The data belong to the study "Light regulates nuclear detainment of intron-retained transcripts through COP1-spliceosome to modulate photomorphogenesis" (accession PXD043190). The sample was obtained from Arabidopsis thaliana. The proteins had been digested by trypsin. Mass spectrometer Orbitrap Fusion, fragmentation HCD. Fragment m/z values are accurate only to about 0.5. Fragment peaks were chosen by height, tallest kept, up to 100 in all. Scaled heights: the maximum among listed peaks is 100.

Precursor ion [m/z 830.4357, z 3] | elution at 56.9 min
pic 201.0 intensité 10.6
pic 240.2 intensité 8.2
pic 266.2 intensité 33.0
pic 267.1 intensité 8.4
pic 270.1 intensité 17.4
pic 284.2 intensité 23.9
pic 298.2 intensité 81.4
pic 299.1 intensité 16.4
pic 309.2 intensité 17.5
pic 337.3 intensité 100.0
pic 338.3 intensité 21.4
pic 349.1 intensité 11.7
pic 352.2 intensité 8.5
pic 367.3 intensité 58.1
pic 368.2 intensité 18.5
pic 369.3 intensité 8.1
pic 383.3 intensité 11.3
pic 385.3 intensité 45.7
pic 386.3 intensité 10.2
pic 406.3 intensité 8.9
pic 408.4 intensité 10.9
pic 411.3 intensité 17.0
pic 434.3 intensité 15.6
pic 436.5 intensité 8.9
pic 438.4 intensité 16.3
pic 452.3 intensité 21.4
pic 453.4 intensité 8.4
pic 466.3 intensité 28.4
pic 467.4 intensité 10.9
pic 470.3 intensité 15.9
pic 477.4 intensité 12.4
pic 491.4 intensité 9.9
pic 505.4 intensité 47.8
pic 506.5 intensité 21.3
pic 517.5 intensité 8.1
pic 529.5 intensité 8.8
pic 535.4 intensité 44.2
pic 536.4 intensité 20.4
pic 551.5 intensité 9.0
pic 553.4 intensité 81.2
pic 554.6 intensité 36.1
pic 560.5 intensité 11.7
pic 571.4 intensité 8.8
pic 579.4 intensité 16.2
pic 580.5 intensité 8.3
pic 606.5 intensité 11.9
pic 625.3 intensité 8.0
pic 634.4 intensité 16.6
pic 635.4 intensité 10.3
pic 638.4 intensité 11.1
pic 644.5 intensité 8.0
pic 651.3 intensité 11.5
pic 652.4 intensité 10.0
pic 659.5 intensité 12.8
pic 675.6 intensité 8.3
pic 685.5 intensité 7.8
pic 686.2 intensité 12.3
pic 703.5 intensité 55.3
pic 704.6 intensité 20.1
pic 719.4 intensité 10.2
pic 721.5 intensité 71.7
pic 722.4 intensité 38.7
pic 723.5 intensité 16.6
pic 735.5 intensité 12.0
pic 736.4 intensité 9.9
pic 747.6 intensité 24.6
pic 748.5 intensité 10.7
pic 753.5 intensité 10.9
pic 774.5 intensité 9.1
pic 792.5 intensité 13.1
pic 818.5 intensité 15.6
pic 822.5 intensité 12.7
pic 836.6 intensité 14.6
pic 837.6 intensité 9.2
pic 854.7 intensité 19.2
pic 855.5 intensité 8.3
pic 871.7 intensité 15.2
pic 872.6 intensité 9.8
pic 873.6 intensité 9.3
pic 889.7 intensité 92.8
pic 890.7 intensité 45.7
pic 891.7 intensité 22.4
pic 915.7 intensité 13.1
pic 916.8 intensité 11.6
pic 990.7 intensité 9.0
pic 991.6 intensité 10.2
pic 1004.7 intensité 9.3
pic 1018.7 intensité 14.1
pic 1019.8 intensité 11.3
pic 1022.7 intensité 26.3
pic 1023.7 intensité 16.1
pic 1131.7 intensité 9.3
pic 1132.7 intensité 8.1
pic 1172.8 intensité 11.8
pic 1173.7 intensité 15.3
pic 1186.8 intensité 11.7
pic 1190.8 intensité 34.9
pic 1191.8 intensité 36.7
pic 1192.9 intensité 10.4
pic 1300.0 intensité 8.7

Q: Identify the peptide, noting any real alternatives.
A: VTTPAPADTPAPAPAEIPAPAPAPTPA, 99%

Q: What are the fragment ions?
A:
* 367.3 = y4-18
* 368.2 = y4-18 M+1
* 385.3 = y4
* 386.3 = y4 M+1
* 438.4 = y5-18
* 452.3 = b5-18
* 453.4 = b5-18 M+1
* 470.3 = b5
* 535.4 = y6-18
* 536.4 = y6-18 M+1
* 553.4 = y6
* 554.6 = y6 M+1
* 638.4 = b7
* 644.5 = b14^2
* 703.5 = y8-18
* 704.6 = y8-18 M+1
* 721.5 = y8
* 722.4 = y8 M+1
* 735.5 = b8-18 or b16-18^2
* 753.5 = b8
* 792.5 = y9
* 889.7 = y10
* 890.7 = y10 M+1
* 1022.7 = b11
* 1023.7 = b11 M+1
* 1131.7 = y12
* 1132.7 = y12 M+1
* 1190.8 = b13
* 1191.8 = b26-18^2

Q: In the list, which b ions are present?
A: b5, b7, b8, b11, b13 and b14.